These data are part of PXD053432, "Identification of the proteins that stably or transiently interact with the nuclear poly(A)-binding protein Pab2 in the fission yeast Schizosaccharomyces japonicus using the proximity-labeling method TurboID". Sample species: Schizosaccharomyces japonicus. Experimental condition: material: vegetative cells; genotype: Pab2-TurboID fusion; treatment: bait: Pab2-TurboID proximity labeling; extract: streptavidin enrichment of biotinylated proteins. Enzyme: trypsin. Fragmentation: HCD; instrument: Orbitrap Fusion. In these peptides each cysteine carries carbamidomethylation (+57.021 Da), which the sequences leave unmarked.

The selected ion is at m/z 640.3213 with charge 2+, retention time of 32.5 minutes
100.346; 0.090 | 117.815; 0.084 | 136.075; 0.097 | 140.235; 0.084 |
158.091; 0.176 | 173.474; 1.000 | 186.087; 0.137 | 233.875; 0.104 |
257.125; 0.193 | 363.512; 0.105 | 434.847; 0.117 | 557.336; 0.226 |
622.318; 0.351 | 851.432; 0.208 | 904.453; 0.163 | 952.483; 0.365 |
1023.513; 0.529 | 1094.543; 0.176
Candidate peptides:
1. NAAATFM(+15.99)PELAK 90%
Modifications: oxidation on M7; Formula: C56H90N14O18S; Calculated mass: 1278.6278 Da; Species: Schizosaccharomyces japonicus
Matched peaks:
| m/z | ion |
|---|---|
| 557.336 | y5+ |
| 851.432 | y7+ |
| 952.483 | y8+ |
| 1023.513 | y9+ |
| 1094.543 | y10+ |
| 186.087 | b2+ |
| 257.125 | b3+ |
| 158.091 | a2+ |